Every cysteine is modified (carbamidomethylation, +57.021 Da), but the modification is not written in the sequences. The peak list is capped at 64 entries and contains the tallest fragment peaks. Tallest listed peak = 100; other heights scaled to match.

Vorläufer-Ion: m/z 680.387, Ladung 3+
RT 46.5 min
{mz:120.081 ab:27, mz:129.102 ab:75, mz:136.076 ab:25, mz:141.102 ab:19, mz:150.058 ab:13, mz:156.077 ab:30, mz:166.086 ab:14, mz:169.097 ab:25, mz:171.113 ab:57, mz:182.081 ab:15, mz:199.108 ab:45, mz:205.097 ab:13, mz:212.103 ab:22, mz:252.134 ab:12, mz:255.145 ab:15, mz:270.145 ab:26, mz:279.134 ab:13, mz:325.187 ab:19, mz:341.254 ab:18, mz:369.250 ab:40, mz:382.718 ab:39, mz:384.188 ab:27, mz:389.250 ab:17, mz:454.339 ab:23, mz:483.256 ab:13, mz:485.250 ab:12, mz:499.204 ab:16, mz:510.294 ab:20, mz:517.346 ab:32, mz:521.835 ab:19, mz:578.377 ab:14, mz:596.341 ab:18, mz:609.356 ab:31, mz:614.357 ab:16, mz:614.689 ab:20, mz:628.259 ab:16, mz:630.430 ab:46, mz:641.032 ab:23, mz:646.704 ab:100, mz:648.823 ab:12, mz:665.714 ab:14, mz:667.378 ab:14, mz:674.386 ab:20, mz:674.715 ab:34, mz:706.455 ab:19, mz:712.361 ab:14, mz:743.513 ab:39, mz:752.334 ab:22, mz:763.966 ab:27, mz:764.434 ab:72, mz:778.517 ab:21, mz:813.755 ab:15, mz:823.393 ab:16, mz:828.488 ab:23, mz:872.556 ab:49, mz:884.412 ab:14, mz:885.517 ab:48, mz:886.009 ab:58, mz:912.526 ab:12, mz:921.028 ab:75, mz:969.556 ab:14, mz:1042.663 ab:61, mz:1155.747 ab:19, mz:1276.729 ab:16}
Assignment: TPANEDQKIGIEIIKRTL
Posterior probability: 0.99
Molecular formula: C89H155N25O29 | Calculated mass: 2038.1423 Da | Matched intensity: 54% | Backbone bonds with an ion: 13 of 17 | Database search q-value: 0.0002 | Organism: Homo sapiens | Neutral mass: 2038.139 Da | Order not shown by the fragments: Q7-K8, G10-I11, R16-L18
Fragment assignments:
141.10: internal PA-CO
169.10: internal PA
171.11: a2
199.11: b2
252.13: b3-H2O
270.15: b3
384.19: b4
389.25: y3
517.35: y4
521.84: y9²⁺
578.38: y10²⁺
614.36: y16³⁺
614.69: y16³⁺ isotope
628.26: b6
630.43: y5
646.70: y17³⁺
648.82: b12²⁺
674.39: prec-H2O³⁺
674.72: prec-NH3³⁺
706.46: y12²⁺
743.51: y6
763.97: y13²⁺
828.49: y14²⁺
872.56: y7
884.41: b8
885.52: y15²⁺
921.03: y16²⁺
969.56: y17²⁺
1042.66: y9
1155.75: y10

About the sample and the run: Organism(s): Homo sapiens. Recorded for this sample: strain: HEK 293T; extract: chymotrypsin digest. Digestion of the proteins employed chymotrypsin. Which instrument and fragmentation? Q Exactive and HCD.